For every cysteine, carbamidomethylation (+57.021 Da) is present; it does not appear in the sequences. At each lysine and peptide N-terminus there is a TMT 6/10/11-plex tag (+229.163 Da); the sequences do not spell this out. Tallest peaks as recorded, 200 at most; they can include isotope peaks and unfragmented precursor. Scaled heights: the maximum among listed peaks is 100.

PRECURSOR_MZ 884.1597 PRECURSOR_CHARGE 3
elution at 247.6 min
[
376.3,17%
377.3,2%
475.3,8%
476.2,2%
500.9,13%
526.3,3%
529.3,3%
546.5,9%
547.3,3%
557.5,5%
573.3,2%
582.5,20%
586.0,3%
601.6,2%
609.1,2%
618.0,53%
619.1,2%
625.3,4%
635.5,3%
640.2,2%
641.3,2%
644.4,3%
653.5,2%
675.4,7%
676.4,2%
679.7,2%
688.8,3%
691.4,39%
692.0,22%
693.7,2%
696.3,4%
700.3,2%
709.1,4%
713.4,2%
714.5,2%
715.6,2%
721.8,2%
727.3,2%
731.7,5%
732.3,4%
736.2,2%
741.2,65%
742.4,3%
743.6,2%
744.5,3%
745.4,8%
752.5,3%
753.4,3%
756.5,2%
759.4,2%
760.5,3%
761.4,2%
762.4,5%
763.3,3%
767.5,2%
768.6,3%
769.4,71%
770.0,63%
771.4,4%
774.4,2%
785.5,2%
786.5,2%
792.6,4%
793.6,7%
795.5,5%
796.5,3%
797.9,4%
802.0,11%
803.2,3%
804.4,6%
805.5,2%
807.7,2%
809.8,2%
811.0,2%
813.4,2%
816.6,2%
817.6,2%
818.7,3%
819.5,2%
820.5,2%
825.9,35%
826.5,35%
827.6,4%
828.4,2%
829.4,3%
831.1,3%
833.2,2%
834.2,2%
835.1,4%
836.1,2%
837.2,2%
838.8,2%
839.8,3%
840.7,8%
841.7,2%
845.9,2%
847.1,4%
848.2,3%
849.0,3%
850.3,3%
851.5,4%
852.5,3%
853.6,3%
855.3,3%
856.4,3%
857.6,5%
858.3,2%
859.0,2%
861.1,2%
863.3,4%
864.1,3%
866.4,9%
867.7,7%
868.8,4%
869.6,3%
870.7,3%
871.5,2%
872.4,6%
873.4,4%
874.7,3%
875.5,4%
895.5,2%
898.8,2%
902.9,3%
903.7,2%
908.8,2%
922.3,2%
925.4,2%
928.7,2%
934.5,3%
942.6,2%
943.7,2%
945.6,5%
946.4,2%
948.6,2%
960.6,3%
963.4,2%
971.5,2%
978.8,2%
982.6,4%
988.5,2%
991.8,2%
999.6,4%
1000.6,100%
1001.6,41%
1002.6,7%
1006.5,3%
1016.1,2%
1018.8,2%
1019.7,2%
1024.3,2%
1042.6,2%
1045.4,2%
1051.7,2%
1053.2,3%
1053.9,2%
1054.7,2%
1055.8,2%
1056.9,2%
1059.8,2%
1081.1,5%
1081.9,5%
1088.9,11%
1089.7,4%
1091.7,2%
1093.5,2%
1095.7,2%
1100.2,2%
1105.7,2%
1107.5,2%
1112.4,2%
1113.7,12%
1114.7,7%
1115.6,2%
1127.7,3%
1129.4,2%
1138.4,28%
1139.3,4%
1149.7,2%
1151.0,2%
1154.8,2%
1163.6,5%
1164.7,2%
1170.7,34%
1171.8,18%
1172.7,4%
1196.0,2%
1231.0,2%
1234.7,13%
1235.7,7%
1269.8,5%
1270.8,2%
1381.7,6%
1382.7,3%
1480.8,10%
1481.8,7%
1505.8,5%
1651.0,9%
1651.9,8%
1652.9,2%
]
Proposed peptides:
1. TSIIADDFAAFVGLPVEEAVK | secure
Formula: C117[13C]8H198N24[15N]2O36
Calculated mass: 2649.4671 Da
Mass error: -3.7 ppm
Intensity explained: 54%
Cleavages seen: 13 of 20
Termini: one end was not made by the enzyme
Order not fixed by the main ion series: T1-I4, F8-A9, P15-E17
Ions assigned:
y1 +K: 376.3
y2 +V: 475.3
y3 +A: 546.5
y4 +E: 675.4
y7 +PVE: 1000.6
y7++: 500.9
y8 +L: 1113.7
y9 +G: 1170.7
y10 +V: 1269.8
b4: 644.4
b5 +A: 715.6
b7 +DD: 945.6
b9 +FA: 1163.6
b9++: 582.5
b10 +A: 1234.7
b10++: 618.0
b11 +F: 1381.7
b11++: 691.4
b12 +V: 1480.8
b12++: 741.2
b13++ +G: 769.4
b14 +L: 1651.0
b14++: 825.9
b19++: 1088.9
b20++ +V: 1138.4
y7-H2O: 982.6
y1 iso1: 377.3
y2 iso1: 476.2
y4 iso1: 676.4
b7 iso1: 946.4
y7 iso1: 1001.6
y8 iso1: 1114.7
b9 iso1: 1164.7
y9 iso1: 1171.8
b10 iso1: 1235.7
y10 iso1: 1270.8
b11 iso1: 1382.7
b12 iso1: 1481.8
b14 iso1: 1651.9

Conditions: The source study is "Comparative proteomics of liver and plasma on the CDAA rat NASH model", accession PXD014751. The sample derives from Rattus norvegicus. Sample conditions: strain: Han Wistar (RjHan:WI); time: 12 weeks on diet; diet: CDAA and CSAA animals mixed in one TMT plex. The peptides come from proteins digested with trypsin. These are CID spectra acquired on Orbitrap Fusion Lumos. Fragment m/z values are accurate only to about 0.5.